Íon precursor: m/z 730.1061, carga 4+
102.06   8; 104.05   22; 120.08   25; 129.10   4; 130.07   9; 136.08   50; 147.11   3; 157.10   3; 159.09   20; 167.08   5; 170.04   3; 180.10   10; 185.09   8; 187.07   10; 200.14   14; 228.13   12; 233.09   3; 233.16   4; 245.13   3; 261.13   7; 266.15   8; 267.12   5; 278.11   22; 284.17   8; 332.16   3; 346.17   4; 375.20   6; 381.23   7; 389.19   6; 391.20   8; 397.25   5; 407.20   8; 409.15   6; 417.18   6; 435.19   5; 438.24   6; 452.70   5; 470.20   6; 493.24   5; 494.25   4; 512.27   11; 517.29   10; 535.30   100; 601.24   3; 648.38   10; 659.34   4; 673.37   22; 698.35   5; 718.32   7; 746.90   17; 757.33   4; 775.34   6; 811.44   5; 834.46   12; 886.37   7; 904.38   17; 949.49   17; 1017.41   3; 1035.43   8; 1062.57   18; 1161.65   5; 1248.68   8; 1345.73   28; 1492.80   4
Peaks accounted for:
* 102.06 = imm(E)
* 104.05 = imm(M)
* 120.08 = imm(F)
* 129.10 = y1-H2O
* 136.08 = imm(Y)
* 147.11 = y1
* 157.10 = internal SP-CO
* 159.09 = imm(W)
* 167.08 = internal SP-H2O
* 185.09 = internal SP
* 187.07 = internal GE
* 200.14 = internal NI-CO
* 228.13 = internal NI
* 245.13 = internal FP
* 261.13 = b2
* 278.11 = internal YN
* 332.16 = internal FPS
* 375.20 = internal NIF
* 381.23 = y3
* 389.19 = internal PGPH
* 391.20 = internal YNI
* 397.25 = internal PSVL
* 409.15 = internal MYN
* 417.18 = b4-H2O
* 435.19 = b4
* 438.24 = y4
* 470.20 = internal PWGE
* 512.27 = internal PSVLD
* 535.30 = y5
* 601.24 = internal PWGEM
* 648.38 = y6
* 673.37 = y12^2
* 698.35 = internal PSVLDW
* 718.32 = b6
* 746.90 = y13^2
* 757.33 = b7-H2O
* 775.34 = b7
* 834.46 = y7
* 886.37 = b8-H2O
* 904.38 = b8
* 949.49 = y8
* 1017.41 = b9-H2O
* 1035.43 = b9
* 1062.57 = y9
* 1161.65 = y10
* 1248.68 = y11
* 1345.73 = y12
* 1492.80 = y13
Possible identities:
1. IM(ox)SSPWGEMYNIFPSVLDWIPGPHK: high, 99%
PTMs: oxidation on M2 | Monoisotopic mass: 2916.3979 Da | Precursor mass error: -0.9 ppm | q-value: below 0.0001 | Protein's organism: Mus musculus | Neutral mass: 2916.395 Da

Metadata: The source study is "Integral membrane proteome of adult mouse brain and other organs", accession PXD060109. Origin (species): Mus musculus. Sample details: genotype: wild type; material: lung; extract: integral membrane fraction (carbonate-extracted); time: adult. Protease for the digest: trypsin.